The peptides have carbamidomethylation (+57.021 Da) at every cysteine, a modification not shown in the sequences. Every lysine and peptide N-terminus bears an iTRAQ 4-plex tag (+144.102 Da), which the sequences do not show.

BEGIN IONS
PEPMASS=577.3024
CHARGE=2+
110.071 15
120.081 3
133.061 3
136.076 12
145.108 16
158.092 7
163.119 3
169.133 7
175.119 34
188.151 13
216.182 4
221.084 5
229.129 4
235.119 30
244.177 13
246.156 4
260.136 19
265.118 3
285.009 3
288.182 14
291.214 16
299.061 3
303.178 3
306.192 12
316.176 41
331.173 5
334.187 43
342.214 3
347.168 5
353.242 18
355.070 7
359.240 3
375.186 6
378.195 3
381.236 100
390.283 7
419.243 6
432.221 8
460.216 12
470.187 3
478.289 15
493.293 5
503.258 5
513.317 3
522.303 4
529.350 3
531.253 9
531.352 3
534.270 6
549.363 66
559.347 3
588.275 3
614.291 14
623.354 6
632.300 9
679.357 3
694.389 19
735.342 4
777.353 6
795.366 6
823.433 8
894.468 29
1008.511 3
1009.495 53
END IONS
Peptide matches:
1) DAEATYLAR | confident, 99%
Calculated monoisotopic mass: 1152.5897 Da
Bonds covered: 8 of 8
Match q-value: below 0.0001
Protein: Keratin, type I cytoskeletal 19 (Krt19, P19001)
Location: 269-277
Protein's organism: Mus musculus
Measured neutral mass: 1152.590 Da
Peak labels: 136.076 -> imm Y, 145.108 -> cleaved tag, 158.092 -> y1-NH3, 175.119 -> y1, 229.129 -> y2-NH3, 246.156 -> y2, 260.136 -> b1, 303.178 -> a2, 331.173 -> b2, 342.214 -> y3-NH3, 359.240 -> y3, 432.221 -> a3, 460.216 -> b3, 503.258 -> a4, 522.303 -> y4, 531.253 -> b4, 614.291 -> b5-H2O, 623.354 -> y5, 632.300 -> b5, 694.389 -> y6, 777.353 -> b6-H2O, 795.366 -> b6, 823.433 -> y7, 894.468 -> y8

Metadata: The sample was obtained from Mus musculus. Sample conditions: material: sperm; itraq mix: Cmtm4 knockout and wild type. Digestion of the proteins employed trypsin. The mass spectrometer used for acquisition was Q Exactive.